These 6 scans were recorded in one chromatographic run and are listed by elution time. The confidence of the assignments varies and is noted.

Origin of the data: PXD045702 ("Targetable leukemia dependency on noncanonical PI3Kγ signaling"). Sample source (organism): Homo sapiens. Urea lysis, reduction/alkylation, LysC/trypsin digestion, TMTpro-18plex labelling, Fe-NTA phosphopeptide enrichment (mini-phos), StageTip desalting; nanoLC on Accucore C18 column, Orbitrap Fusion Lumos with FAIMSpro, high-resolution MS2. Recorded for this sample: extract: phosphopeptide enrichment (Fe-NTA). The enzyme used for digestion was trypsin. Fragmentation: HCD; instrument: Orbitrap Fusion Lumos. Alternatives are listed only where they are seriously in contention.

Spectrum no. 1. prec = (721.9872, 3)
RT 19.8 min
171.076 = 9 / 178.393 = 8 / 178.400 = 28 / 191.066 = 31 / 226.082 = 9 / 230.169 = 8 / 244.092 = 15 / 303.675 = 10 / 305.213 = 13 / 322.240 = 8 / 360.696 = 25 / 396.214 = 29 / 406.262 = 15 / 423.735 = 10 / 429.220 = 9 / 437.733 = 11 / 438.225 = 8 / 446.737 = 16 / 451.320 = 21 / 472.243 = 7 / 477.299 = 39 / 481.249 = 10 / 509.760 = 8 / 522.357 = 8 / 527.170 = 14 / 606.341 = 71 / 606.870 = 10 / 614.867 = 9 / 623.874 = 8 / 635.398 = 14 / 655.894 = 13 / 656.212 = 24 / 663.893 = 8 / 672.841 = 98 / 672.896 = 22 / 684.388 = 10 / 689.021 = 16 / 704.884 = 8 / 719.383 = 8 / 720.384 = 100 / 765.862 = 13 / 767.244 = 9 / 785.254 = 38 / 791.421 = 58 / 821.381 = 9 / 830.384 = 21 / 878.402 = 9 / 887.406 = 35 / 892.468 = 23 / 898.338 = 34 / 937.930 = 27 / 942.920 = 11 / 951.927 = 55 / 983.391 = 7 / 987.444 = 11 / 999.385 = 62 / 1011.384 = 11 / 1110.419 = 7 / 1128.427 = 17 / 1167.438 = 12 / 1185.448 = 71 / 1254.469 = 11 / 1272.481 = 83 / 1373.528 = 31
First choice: no peptide assigned

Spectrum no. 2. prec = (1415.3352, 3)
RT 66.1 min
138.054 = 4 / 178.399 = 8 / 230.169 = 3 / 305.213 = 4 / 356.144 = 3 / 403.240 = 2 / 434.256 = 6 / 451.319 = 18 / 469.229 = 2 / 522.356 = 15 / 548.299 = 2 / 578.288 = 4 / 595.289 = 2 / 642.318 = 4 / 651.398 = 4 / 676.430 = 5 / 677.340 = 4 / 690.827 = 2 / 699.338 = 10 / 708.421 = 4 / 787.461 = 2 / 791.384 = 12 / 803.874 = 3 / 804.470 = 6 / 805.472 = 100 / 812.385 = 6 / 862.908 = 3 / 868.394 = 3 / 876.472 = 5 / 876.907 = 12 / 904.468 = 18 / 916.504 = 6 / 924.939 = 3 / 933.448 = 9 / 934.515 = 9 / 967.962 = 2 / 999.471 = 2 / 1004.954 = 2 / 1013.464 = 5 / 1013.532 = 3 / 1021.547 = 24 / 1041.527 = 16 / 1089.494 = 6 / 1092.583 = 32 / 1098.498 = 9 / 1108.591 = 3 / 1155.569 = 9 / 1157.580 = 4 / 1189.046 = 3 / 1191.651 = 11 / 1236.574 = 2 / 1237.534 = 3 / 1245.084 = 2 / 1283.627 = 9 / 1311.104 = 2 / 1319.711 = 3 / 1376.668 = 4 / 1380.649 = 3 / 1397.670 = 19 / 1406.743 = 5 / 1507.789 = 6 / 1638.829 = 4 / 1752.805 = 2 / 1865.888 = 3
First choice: (tmtpro)-ENENIHNQNPEELC(cam)TS(ph)PTLMTSQVASEPGEAK(tmtpro) picked at isotope +1, probable; else (tmtpro)-ENENIHNQNPEELC(cam)T(ph)SPTLMTSQVASEPGEAK(tmtpro) picked at isotope +1, unlikely
The doubt is over which residue is modified.
Mods: a TMTpro tag on the N-terminus, carbamidomethylation on C14, phosphorylation on S16 and a TMTpro tag on K32
Source protein: Bridging integrator 2 (BIN2, Q9UBW5)
Position in protein: 483-514
Peak assignments, assuming the first:
138.054 = 4 (?) / 178.399 = 8 (?) / 230.169 = 3 (?) / 305.213 = 4 (whole tag) / 356.144 = 3 (int. PEE) / 403.240 = 2 (y5++) / 434.256 = 6 (b1+) / 451.319 = 18 (y1+) / 469.229 = 2 (int. PEEL) / 522.356 = 15 (y2+) / 548.299 = 2 (b2+) / 578.288 = 4 (b7++) / 595.289 = 2 (?) / 642.318 = 4 (b8++) / 651.398 = 4 (y3+) / 676.430 = 5 (?) / 677.340 = 4 (b3+) / 690.827 = 2 (b9-NH3++) / 699.338 = 10 (b9++) / 708.421 = 4 (y4+) / 787.461 = 2 (y5-H2O+) / 791.384 = 12 (b4+) / 803.874 = 3 (b11-NH3++) / 804.470 = 6 (?) / 805.472 = 100 (y5+) / 812.385 = 6 (b11++) / 862.908 = 3 (?) / 868.394 = 3 (b12-NH3++) / 876.472 = 5 (a5+) / 876.907 = 12 (b12++) / 904.468 = 18 (b5+) / 916.504 = 6 (y6-H2O+) / 924.939 = 3 (b13-NH3++) / 933.448 = 9 (b13++) / 934.515 = 9 (y6+) / 967.962 = 2 (?) / 999.471 = 2 (?) / 1004.954 = 2 (b14-NH3++) / 1013.464 = 5 (b14++) / 1013.532 = 3 (a6+) / 1021.547 = 24 (y7+) / 1041.527 = 16 (b6+) / 1089.494 = 6 (?) / 1092.583 = 32 (y8+) / 1098.498 = 9 (b16-H3PO4++) / 1108.591 = 3 (?) / 1155.569 = 9 (b7+) / 1157.580 = 4 (?) / 1189.046 = 3 (?) / 1191.651 = 11 (y9+) / 1236.574 = 2 (?) / 1237.534 = 3 (b18-H2O++) / 1245.084 = 2 (?) / 1283.627 = 9 (b8+) / 1311.104 = 2 (?) / 1319.711 = 3 (y10+) / 1376.668 = 4 (?) / 1380.649 = 3 (b9-NH3+) / 1397.670 = 19 (b9+) / 1406.743 = 5 (y11+) / 1507.789 = 6 (y12+) / 1638.829 = 4 (y13+) / 1752.805 = 2 (b12+) / 1865.888 = 3 (b13+)

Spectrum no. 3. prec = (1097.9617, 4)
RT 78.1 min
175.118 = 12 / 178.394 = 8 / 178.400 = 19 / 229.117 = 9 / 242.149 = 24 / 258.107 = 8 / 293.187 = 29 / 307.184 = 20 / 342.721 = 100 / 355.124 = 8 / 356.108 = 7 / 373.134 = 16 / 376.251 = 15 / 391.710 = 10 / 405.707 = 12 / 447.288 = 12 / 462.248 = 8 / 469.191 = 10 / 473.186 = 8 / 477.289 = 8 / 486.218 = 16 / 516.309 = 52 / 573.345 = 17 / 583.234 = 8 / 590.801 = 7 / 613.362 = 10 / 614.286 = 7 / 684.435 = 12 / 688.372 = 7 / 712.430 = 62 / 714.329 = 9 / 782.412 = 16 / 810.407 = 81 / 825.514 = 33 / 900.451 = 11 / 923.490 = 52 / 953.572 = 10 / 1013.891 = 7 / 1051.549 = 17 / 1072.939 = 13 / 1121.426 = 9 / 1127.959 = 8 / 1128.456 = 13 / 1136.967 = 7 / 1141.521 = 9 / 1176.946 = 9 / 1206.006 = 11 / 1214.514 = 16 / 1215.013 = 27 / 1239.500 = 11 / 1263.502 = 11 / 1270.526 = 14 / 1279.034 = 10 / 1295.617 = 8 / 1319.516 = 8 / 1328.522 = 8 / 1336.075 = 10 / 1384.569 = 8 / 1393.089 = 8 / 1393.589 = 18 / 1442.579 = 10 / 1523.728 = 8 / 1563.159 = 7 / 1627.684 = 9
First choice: (tmtpro)-AAS(ph)PVLQEDIDIEGVQSEGQDNGAEDS(ph)GDT(ph)EDELRR, likely; else (tmtpro)-AAS(ph)PVLQEDIDIEGVQS(ph)EGQDNGAEDSGDT(ph)EDELRR, unlikely
The doubt is over which residue is modified.
Source protein: DNA repair protein XRCC1 (XRCC1, P18887)
Position in protein: 459-494
Peak assignments, assuming the first:
175.118 = 12 (y1+) / 178.394 = 8 (?) / 178.400 = 19 (?) / 229.117 = 9 (int. DI) / 242.149 = 24 (int. LQ) / 258.107 = 8 (int. QE) / 293.187 = 29 (?) / 307.184 = 20 (?) / 342.721 = 100 (?) / 355.124 = 8 (int. QED-H2O) / 356.108 = 7 (?) / 373.134 = 16 (int. QED) / 376.251 = 15 (b1+) / 391.710 = 10 (?) / 405.707 = 12 (?) / 447.288 = 12 (b2+) / 462.248 = 8 (?) / 469.191 = 10 (?) / 473.186 = 8 (int. EDID) / 477.289 = 8 (?) / 486.218 = 16 (int. LQED) / 516.309 = 52 (b3-H3PO4+) / 573.345 = 17 (y4+) / 583.234 = 8 (?) / 590.801 = 7 (?) / 613.362 = 10 (b4-H3PO4+) / 614.286 = 7 (b3+) / 684.435 = 12 (?) / 688.372 = 7 (y5+) / 712.430 = 62 (b5-H3PO4+) / 714.329 = 9 (?) / 782.412 = 16 (a5+) / 810.407 = 81 (b5+) / 825.514 = 33 (b6-H3PO4+) / 900.451 = 11 (y7-H3PO4+) / 923.490 = 52 (b6+) / 953.572 = 10 (b7-H3PO4+) / 1013.891 = 7 (?) / 1051.549 = 17 (b7+) / 1072.939 = 13 (?) / 1121.426 = 9 (y20-H3PO4++) / 1127.959 = 8 (?) / 1128.456 = 13 (?) / 1136.967 = 7 (?) / 1141.521 = 9 (?) / 1176.946 = 9 (?) / 1206.006 = 11 (?) / 1214.514 = 16 (?) / 1215.013 = 27 (?) / 1239.500 = 11 (y10-H3PO4+) / 1263.502 = 11 (y23-H3PO4++) / 1270.526 = 14 (?) / 1279.034 = 10 (?) / 1295.617 = 8 (b9+) / 1319.516 = 8 (?) / 1328.522 = 8 (?) / 1336.075 = 10 (?) / 1384.569 = 8 (y25-H3PO4++) / 1393.089 = 8 (?) / 1393.589 = 18 (?) / 1442.579 = 10 (?) / 1523.728 = 8 (b11+) / 1563.159 = 7 (?) / 1627.684 = 9 (?)

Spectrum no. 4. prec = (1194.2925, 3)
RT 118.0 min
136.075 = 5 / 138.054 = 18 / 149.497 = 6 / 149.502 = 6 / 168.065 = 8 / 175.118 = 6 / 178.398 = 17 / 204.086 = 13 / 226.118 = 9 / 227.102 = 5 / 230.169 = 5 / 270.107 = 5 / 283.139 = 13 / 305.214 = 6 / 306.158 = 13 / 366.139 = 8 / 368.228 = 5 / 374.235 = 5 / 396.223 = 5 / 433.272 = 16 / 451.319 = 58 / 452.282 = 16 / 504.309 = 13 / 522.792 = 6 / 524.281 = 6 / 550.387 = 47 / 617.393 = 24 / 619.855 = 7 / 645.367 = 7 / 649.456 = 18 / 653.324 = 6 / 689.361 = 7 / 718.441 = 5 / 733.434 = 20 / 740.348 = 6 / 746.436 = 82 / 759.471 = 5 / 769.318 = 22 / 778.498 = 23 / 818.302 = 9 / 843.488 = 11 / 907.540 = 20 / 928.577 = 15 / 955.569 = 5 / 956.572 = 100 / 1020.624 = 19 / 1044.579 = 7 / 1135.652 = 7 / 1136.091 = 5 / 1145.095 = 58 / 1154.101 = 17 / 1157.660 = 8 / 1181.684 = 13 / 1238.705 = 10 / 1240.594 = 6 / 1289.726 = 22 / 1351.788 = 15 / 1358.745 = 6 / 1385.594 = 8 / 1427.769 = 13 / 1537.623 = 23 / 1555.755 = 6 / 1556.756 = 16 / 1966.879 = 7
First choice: (tmtpro)-QALEPLPQGIQESLNNSS(ph)PGDLEEVVK(tmtpro) picked at isotope +1, probable; else (tmtpro)-QALEPLPQGIQES(ph)LNNSSPGDLEEVVK(tmtpro) picked at isotope +1, unlikely; else (tmtpro)-QALEPLPQGIQESLNNS(ph)SPGDLEEVVK(tmtpro) picked at isotope +1, unlikely
The doubt is over which residue is modified.
Mods: a TMTpro tag on the N-terminus, phosphorylation on S18 and a TMTpro tag on K27
Source protein: YY1-associated protein 1 (YY1AP1, Q9H869)
Position in protein: 756-782
Peak assignments, assuming the first:
136.075 = 5 (?) / 138.054 = 18 (?) / 149.497 = 6 (?) / 149.502 = 6 (?) / 168.065 = 8 (?) / 175.118 = 6 (?) / 178.398 = 17 (?) / 204.086 = 13 (?) / 226.118 = 9 (int. PQ) / 227.102 = 5 (int. EP) / 230.169 = 5 (?) / 270.107 = 5 (int. PGD) / 283.139 = 13 (int. PQG) / 305.214 = 6 (whole tag) / 306.158 = 13 (?) / 366.139 = 8 (?) / 368.228 = 5 (?) / 374.235 = 5 (?) / 396.223 = 5 (int. LPQG) / 433.272 = 16 (b1+) / 451.319 = 58 (y1+) / 452.282 = 16 (?) / 504.309 = 13 (b2+) / 522.792 = 6 (?) / 524.281 = 6 (int. PQGIQ) / 550.387 = 47 (y2+) / 617.393 = 24 (b3+) / 619.855 = 7 (?) / 645.367 = 7 (y9++) / 649.456 = 18 (y3+) / 653.324 = 6 (int. PQGIQE) / 689.361 = 7 (?) / 718.441 = 5 (a4+) / 733.434 = 20 (?) / 740.348 = 6 (?) / 746.436 = 82 (b4+) / 759.471 = 5 (?) / 769.318 = 22 (?) / 778.498 = 23 (y4+) / 818.302 = 9 (?) / 843.488 = 11 (b5+) / 907.540 = 20 (y5+) / 928.577 = 15 (a6+) / 955.569 = 5 (?) / 956.572 = 100 (b6+) / 1020.624 = 19 (y6+) / 1044.579 = 7 (?) / 1135.652 = 7 (y7+) / 1136.091 = 5 (?) / 1145.095 = 58 (?) / 1154.101 = 17 (?) / 1157.660 = 8 (?) / 1181.684 = 13 (b8+) / 1238.705 = 10 (b9+) / 1240.594 = 6 (?) / 1289.726 = 22 (y9+) / 1351.788 = 15 (b10+) / 1358.745 = 6 (y10-H3PO4+) / 1385.594 = 8 (?) / 1427.769 = 13 (?) / 1537.623 = 23 (?) / 1555.755 = 6 (?) / 1556.756 = 16 (?) / 1966.879 = 7 (?)

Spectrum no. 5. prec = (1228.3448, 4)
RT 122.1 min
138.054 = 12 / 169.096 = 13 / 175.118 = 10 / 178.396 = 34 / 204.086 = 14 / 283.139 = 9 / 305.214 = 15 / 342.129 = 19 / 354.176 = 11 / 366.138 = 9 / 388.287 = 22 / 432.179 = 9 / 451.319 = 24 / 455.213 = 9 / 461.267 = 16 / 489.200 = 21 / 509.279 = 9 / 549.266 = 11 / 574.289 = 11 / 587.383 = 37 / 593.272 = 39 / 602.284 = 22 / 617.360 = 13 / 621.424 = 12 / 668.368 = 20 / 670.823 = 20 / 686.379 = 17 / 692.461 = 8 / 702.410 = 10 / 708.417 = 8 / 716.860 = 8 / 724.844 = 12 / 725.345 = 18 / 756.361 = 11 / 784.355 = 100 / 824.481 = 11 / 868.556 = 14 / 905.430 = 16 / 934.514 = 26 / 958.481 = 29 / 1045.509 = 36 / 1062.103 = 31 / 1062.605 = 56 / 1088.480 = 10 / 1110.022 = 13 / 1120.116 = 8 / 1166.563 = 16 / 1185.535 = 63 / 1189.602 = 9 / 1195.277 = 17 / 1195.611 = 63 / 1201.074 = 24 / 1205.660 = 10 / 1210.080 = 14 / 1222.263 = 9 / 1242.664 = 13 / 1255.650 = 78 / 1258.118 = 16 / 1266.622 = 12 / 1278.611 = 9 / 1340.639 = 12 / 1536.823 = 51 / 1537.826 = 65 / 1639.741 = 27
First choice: (tmtpro)-FATSLPHFPGC(cam)AGPTEDELSLPEGPSVPSSSLPQT(ph)PEQEK(tmtpro) picked at isotope +1, probable
Mods: a TMTpro tag on the N-terminus, carbamidomethylation on C11, phosphorylation on T35 and a TMTpro tag on K40
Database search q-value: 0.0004
Source protein: WD repeat-containing protein 62 (WDR62, O43379)
Position in protein: 1019-1058
Peak assignments:
138.054 = 12 (?) / 169.096 = 13 (?) / 175.118 = 10 (?) / 178.396 = 34 (?) / 204.086 = 14 (?) / 283.139 = 9 (?) / 305.214 = 15 (whole tag) / 342.129 = 19 (?) / 354.176 = 11 (?) / 366.138 = 9 (?) / 388.287 = 22 (?) / 432.179 = 9 (?) / 451.319 = 24 (y1+) / 455.213 = 9 (?) / 461.267 = 16 (?) / 489.200 = 21 (?) / 509.279 = 9 (y6-H3PO4++) / 549.266 = 11 (y6-H2O++) / 574.289 = 11 (?) / 587.383 = 37 (?) / 593.272 = 39 (?) / 602.284 = 22 (?) / 617.360 = 13 (?) / 621.424 = 12 (?) / 668.368 = 20 (?) / 670.823 = 20 (y8++) / 686.379 = 17 (?) / 692.461 = 8 (?) / 702.410 = 10 (?) / 708.417 = 8 (y3+) / 716.860 = 8 (?) / 724.844 = 12 (?) / 725.345 = 18 (?) / 756.361 = 11 (?) / 784.355 = 100 (?) / 824.481 = 11 (b5+) / 868.556 = 14 (?) / 905.430 = 16 (?) / 934.514 = 26 (y5+) / 958.481 = 29 (?) / 1045.509 = 36 (b17++) / 1062.103 = 31 (?) / 1062.605 = 56 (?) / 1088.480 = 10 (?) / 1110.022 = 13 (b18++) / 1120.116 = 8 (?) / 1166.563 = 16 (b19++) / 1185.535 = 63 (?) / 1189.602 = 9 (?) / 1195.277 = 17 (?) / 1195.611 = 63 (?) / 1201.074 = 24 (b20-H2O++) / 1205.660 = 10 (b8+) / 1210.080 = 14 (b20++) / 1222.263 = 9 (?) / 1242.664 = 13 (y8-H3PO4+) / 1255.650 = 78 (?) / 1258.118 = 16 (?) / 1266.622 = 12 (b21++) / 1278.611 = 9 (?) / 1340.639 = 12 (y8+) / 1536.823 = 51 (?) / 1537.826 = 65 (?) / 1639.741 = 27 (?)

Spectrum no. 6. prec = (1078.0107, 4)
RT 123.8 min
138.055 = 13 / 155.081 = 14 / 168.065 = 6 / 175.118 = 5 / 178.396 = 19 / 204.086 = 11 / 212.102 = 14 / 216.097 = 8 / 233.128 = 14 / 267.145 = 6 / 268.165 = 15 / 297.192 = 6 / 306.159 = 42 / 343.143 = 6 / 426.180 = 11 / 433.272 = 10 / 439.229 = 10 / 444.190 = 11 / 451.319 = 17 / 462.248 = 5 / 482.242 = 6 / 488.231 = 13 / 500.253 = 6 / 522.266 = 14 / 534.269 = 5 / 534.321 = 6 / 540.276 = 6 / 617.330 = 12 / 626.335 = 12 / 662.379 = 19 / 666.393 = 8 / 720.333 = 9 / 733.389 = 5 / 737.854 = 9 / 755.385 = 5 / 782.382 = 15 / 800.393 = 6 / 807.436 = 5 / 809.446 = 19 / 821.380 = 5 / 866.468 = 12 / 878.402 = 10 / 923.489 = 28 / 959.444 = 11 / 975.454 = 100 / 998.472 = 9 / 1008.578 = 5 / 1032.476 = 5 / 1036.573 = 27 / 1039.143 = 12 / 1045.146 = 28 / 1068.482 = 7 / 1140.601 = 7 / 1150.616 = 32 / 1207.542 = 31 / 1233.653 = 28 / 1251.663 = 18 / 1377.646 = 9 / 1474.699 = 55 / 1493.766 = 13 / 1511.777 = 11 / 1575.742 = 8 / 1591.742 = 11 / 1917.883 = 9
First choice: (tmtpro)-QTQFGGLNTPYPGGLNT(ph)PYPGGMTPGLMTPGTGELDMR picked at isotope +1, probable; else (tmtpro)-QTQFGGLNT(ph)PYPGGLNTPYPGGMTPGLMTPGTGELDMR picked at isotope +1, unlikely
The doubt is over which residue is modified.
Mods: a TMTpro tag on the N-terminus and phosphorylation on T17
Source protein: Pre-mRNA-processing factor 6 (PRPF6, O94906)
Position in protein: 204-241
Peak assignments, assuming the first:
138.055 = 13 (?) / 155.081 = 14 (int. PG) / 168.065 = 6 (?) / 175.118 = 5 (y1+) / 178.396 = 19 (?) / 204.086 = 11 (?) / 212.102 = 14 (int. PGG) / 216.097 = 8 (int. NT) / 233.128 = 14 (?) / 267.145 = 6 (?) / 268.165 = 15 (int. PGL) / 297.192 = 6 (?) / 306.159 = 42 (y2+) / 343.143 = 6 (int. PGGM) / 426.180 = 11 (?) / 433.272 = 10 (b1+) / 439.229 = 10 (int. PGGLN) / 444.190 = 11 (int. PGGMT) / 451.319 = 17 (?) / 462.248 = 5 (?) / 482.242 = 6 (?) / 488.231 = 13 (y9++) / 500.253 = 6 (int. PGLMT) / 522.266 = 14 (?) / 534.269 = 5 (y4+) / 534.321 = 6 (b2+) / 540.276 = 6 (?) / 617.330 = 12 (?) / 626.335 = 12 (?) / 662.379 = 19 (b3+) / 666.393 = 8 (?) / 720.333 = 9 (y6+) / 733.389 = 5 (?) / 737.854 = 9 (y14++) / 755.385 = 5 (?) / 782.382 = 15 (?) / 800.393 = 6 (?) / 807.436 = 5 (?) / 809.446 = 19 (b4+) / 821.380 = 5 (y7+) / 866.468 = 12 (b5+) / 878.402 = 10 (y8+) / 923.489 = 28 (b6+) / 959.444 = 11 (y19++) / 975.454 = 100 (y9+) / 998.472 = 9 (?) / 1008.578 = 5 (a7+) / 1032.476 = 5 (?) / 1036.573 = 27 (b7+) / 1039.143 = 12 (?) / 1045.146 = 28 (?) / 1068.482 = 7 (?) / 1140.601 = 7 (?) / 1150.616 = 32 (b8+) / 1207.542 = 31 (y11+) / 1233.653 = 28 (b9-H2O+) / 1251.663 = 18 (b9+) / 1377.646 = 9 (y13+) / 1474.699 = 55 (y14+) / 1493.766 = 13 (b11-H2O+) / 1511.777 = 11 (b11+) / 1575.742 = 8 (y15+) / 1591.742 = 11 (?) / 1917.883 = 9 (y19+)